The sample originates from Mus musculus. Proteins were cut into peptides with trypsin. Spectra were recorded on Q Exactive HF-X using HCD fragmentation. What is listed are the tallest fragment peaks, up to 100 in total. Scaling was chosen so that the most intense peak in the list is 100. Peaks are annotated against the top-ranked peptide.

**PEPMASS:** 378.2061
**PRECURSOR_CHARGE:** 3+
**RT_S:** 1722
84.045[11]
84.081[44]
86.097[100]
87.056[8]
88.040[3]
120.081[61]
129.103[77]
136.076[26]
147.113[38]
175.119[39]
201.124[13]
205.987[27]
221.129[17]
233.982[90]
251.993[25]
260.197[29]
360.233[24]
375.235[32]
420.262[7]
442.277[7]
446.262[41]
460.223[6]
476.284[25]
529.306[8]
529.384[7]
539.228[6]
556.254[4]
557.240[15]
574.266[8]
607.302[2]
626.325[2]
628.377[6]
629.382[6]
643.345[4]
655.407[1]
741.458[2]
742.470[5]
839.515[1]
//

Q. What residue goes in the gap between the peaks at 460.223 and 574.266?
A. gap=114.043; residue=asparagine (N); residue mass=114.043

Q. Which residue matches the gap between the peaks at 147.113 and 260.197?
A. Observed difference: 113.084. Matching residue: leucine or isoleucine (L/I). Residue mass: 113.084.

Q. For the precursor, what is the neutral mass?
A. Subtract 1.00728 from the m/z and multiply the result by 3: 1131.596 Da.

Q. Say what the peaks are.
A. 147.11 [y1], 260.20 [y2], 446.26 [y4], 460.22 [b4], 574.27 [b5], 129.10 [y1-H2O], 556.25 [b5-H2O], 557.24 [b5-NH3], 84.05 [E-H2O immonium], 84.08 [K-NH3 immonium], 86.10 [L/I immonium], 87.06 [N immonium]

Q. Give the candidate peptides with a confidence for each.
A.
  KAMENIGELK: near certain, 99%